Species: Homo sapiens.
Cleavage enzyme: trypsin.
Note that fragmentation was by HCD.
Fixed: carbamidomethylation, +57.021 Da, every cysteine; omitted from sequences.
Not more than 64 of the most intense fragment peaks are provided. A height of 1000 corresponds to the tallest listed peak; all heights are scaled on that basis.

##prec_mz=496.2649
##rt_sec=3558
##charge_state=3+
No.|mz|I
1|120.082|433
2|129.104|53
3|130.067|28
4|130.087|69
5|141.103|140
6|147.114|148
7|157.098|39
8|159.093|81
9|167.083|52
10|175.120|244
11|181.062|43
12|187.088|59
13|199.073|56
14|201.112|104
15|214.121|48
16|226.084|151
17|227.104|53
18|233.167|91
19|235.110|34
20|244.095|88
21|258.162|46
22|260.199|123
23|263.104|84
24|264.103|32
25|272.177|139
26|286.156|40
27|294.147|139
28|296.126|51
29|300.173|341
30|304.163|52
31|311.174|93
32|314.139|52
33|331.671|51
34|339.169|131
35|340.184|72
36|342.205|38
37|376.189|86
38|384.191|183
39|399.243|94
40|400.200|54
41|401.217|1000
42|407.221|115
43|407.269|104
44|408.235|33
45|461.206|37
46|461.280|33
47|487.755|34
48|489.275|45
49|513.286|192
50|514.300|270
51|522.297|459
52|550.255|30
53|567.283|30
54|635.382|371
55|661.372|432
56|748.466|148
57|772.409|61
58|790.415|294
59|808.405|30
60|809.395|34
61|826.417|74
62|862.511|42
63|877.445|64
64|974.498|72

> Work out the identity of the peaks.
y1	175.120
y2	304.163
y3	401.217
y3++	201.112
y4	514.300
y5	661.372
y6	790.415
y7	877.445
y8	974.498
y8++	487.755
b2	300.173
b3	399.243
b4	513.286
b7	826.417
y2-H2O	286.156
y3-NH3	384.191
y6-H2O	772.409
b7-H2O	808.405
b7-NH3	809.395
a2	272.177
int. VN	214.121
int. PE	227.104
int. PSE-H2O	296.126
int. VNP	311.174
int. PSE	314.139
int. WVN	400.200
int. PSEF	461.206
immonium F	120.082
immonium W	159.093

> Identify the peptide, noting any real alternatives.
LWVNPSEFLPER
Probability: 99%

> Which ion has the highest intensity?
It is y3 at m/z 401.217: the last 3 residues (PER), charge 1+.

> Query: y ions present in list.
y1, y2, y3, y4, y5, y6, y7 and y8.